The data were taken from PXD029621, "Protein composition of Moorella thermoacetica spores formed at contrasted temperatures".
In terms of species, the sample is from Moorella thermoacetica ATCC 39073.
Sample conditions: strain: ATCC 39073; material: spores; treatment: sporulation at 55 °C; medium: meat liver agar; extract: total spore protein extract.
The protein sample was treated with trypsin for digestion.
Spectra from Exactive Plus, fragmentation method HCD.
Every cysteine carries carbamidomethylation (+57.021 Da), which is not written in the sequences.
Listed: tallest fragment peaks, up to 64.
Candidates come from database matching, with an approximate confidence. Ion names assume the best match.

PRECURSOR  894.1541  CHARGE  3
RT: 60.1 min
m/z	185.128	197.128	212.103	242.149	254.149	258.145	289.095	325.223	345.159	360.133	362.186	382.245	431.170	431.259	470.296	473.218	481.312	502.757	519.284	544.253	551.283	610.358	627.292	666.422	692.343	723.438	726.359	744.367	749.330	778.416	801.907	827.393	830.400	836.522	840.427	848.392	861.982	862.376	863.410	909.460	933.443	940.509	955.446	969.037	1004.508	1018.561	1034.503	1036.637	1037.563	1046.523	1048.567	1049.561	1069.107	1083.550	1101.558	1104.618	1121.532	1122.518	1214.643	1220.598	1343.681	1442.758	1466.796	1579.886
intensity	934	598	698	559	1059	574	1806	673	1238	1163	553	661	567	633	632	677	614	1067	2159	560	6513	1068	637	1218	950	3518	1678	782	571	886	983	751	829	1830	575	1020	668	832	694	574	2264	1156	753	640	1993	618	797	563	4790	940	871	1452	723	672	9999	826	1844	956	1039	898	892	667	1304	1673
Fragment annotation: y4 = 431.259; y7 +SM[Oxidation]L = 778.416; y9 +PE = 1004.508; y9++ = 502.757; y10 +P = 1101.558; y10++ = 551.283; y11 +I = 1214.643; y12 +E = 1343.681; y13 +V = 1442.758; y18++ = 969.037; y19++ +V = 1018.561; y20++ +T = 1069.107; y21++ +A = 1104.618; b2 +LA = 185.128; b3 +C = 345.159; b4 +Q = 473.218; b5 +A = 544.253; b7 +TV = 744.367; b14 = 1466.796; b15 +I = 1579.886; y2-NH3 = 258.145; y9-CH4SO = 940.509; y10-CH4SO = 1037.563; y10-H2O = 1083.550; y10-CH4SO++ = 519.284; b6-H2O = 627.292; b7-H2O = 726.359; b8-NH3 = 840.427; internal PV = 197.128; internal GPV = 254.149; internal CQ = 289.095; internal PVK = 325.223; internal ACQ = 360.133; internal GPVK = 382.245; internal ACQA = 431.170; internal KVEI = 470.296; internal PVKVEI = 666.422
Potential peptides:
1) LACQATVIGPVKVEIPPESM[Oxidation]LGVQK (prob. 99%)
Modified residues: oxidation on M20; Molecular formula: C118H202N30O36S2; Precursor mass error: +2.4 ppm; Explained intensity: 66%; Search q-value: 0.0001